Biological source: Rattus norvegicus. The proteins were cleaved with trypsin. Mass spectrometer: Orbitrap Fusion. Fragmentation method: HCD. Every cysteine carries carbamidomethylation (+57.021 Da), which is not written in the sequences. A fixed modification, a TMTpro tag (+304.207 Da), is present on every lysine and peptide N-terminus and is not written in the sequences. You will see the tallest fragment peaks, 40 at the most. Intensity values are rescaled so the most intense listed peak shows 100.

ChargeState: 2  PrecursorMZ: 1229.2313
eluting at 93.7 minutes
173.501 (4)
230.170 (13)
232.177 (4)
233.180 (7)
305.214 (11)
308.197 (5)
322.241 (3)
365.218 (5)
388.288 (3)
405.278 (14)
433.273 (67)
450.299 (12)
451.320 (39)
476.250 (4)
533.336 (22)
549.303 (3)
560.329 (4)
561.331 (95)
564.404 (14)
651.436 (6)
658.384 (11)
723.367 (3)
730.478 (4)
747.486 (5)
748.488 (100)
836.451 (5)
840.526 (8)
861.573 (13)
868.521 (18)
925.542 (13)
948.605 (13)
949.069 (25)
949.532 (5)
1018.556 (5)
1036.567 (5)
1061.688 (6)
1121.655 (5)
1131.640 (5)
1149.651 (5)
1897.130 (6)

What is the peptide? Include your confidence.
QQPPLGPSSSLLSLPSLK, 0.99

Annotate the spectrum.
m/z 305.214: whole tag
m/z 308.197: internal PPL
m/z 365.218: internal PPLG
m/z 405.278: a1
m/z 433.273: b1
m/z 451.320: y1
m/z 533.336: a2
m/z 549.303: internal PPLGPS
m/z 561.331: b2
m/z 564.404: y2
m/z 651.436: y3
m/z 658.384: b3
m/z 730.478: y4-H2O
m/z 748.488: y4
m/z 840.526: a5
m/z 861.573: y5
m/z 868.521: b5
m/z 925.542: b6
m/z 948.605: y6
m/z 949.069: y16++
m/z 1061.688: y7
m/z 1897.130: y16

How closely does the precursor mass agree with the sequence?
We calculate m/z 1229.2323, so the error is -0.8 ppm.

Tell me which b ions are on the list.
b1, b2, b3, b5 and b6.